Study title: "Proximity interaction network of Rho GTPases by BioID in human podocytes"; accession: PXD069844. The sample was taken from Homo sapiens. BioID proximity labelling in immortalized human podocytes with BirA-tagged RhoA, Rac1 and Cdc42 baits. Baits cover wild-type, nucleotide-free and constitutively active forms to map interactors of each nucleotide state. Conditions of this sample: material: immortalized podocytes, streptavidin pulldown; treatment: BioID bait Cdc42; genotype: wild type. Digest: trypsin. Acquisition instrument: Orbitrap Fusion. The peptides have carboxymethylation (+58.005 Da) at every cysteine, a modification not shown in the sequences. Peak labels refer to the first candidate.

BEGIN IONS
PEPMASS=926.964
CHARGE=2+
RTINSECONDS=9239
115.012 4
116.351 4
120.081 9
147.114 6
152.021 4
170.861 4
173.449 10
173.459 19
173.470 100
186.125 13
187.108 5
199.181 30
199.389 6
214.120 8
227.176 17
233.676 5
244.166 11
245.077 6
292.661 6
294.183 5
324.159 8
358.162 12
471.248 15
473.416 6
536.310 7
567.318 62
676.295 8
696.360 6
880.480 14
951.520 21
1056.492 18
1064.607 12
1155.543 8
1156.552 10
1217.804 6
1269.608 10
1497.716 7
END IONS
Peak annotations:
y(1) +K 147.114
y(2) +F 294.183
y(4) +EI 536.310
y(8) 1056.492
y(9) +V 1155.543
y(10) +N 1269.608
y(12) +DL 1497.716
b(2) +IL 227.176
b(4) +ED 471.248
a(2) 199.181
internal LED 358.162
Imm-F 120.081
y(9) 13C 1156.552
Likeliest peptide: ILEDLNVDEFEEIFK, probability 0.99
Modifications: none
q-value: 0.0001
Order taken from the database: D8-E11, E12-I13
Likely interfering peptide: NVFDEAILAALEPPEPK, 2+, precursor 926.99. Ions: b(2) 214.120, y(2) 244.166, y(5) 567.318, b(6) 676.295, y(6) 696.360, y(8) 880.480, y(9) 951.520, y(10) 1064.607